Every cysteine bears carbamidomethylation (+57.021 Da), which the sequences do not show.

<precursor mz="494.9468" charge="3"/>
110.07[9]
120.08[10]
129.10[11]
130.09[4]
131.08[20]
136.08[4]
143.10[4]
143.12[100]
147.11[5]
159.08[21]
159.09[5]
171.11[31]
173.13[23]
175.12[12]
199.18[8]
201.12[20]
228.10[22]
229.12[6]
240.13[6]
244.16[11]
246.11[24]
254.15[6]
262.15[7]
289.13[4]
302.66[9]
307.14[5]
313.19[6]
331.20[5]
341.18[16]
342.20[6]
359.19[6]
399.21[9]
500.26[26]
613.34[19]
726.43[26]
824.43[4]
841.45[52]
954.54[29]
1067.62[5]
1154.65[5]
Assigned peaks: y1 175.12, y2 262.15, y3 399.21, y4 500.26, y5 613.34, y6 726.43, y7 841.45, y8 954.54, y9 1067.62, y10 1154.65, b2 171.11, y7-NH3 824.43, b3-H2O 240.13, a2 143.12, int. SA-CO 131.08, int. SA 159.08, int. SL-CO 173.13, int. SL 201.12, int. SAS-H2O 228.10, int. ID 229.12, int. SAS 246.11, int. SASL 359.19, imm(H) 110.07
Likeliest peptide: AVSASLIDLLTHSR 99%
Formula: C64H111N19O21
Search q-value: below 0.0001
From protein: Talin 2 (EmuJ_001166200, A0A068XTY4)
Residues: 2362-2375
Organism: Echinococcus multilocularis
Measured neutral mass: 1481.819 Da
Order not shown by the fragments: A1-V2, S3-A4

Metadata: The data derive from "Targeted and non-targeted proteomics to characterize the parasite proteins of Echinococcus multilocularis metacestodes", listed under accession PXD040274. The biological material was derived from Echinococcus multilocularis. Recorded for this sample: material: metacestode vesicle tissue; method: nanoLC C18, Q Exactive, data-dependent label-free. Digestion enzyme: trypsin. Tandem mass spectra were obtained by HCD.